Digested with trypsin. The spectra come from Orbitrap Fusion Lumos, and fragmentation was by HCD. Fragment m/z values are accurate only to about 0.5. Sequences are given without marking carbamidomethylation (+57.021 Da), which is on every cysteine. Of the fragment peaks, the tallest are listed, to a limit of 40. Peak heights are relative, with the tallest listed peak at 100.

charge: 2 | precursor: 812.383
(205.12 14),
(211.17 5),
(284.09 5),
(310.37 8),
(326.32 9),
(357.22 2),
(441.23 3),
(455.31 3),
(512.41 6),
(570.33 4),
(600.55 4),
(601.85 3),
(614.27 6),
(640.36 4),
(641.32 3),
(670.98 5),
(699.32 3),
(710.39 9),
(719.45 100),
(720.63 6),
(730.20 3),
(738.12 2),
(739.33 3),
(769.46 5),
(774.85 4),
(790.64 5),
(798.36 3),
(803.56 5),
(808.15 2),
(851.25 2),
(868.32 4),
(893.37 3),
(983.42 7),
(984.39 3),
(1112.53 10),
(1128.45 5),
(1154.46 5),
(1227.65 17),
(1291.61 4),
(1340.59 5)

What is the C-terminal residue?
Lysine, i.e. K.

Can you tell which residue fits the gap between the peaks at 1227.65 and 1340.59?
A difference of 112.94 is observed; it matches leucine or isoleucine (L/I), residue mass 113.08.

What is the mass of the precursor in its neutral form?
1622.751 Da [(m/z − 1.00728) × 2].

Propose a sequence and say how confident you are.
* GEPLDEDEVKAMYK - almost certain

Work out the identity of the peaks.
719.45: y12(2+)
1227.65: y10
1112.53: y9 or b10
710.39: y12-H2O(2+)
310.37: y2
983.42: y8
614.27: y10(2+)
670.98: y11(2+)
803.56: p-H2O(2+)
1340.59: y11
284.09: b3
640.36: y5
441.23: y3

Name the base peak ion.
Ion y12(2+) is the peak at m/z 719.45: the last 12 residues (PLDEDEVKAMYK), charge 2+.